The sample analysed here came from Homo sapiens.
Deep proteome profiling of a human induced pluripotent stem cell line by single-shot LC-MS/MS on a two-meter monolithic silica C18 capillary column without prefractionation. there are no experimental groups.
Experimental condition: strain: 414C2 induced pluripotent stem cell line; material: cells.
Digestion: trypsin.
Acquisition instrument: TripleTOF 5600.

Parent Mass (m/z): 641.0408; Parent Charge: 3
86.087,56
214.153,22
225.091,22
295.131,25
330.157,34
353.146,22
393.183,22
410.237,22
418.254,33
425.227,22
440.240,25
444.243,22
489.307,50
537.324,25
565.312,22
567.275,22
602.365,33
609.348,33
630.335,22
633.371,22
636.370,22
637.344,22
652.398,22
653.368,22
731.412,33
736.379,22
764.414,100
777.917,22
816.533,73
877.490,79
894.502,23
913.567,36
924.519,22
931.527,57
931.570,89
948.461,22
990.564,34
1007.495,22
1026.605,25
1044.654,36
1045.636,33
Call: SHQVLAQLLDTLLAIGTK
ID confidence: very likely
Other possibilities: none
Elemental formula: C86H149N23O26
Calculated mass: 1920.1044 Da
Share of listed intensity explained: 37%
Bonds covered: 6 of 17
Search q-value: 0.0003
Protein match: Integrator complex subunit 4 (INTS4, Q96HW7)
Location: 123-140
Fragment assignments:
mz,ion
489.307,y5
816.533,y8
931.570,y9
1044.654,y10
565.312,b5
764.414,b7
877.490,b8
990.564,b9
1026.605,y10-H2O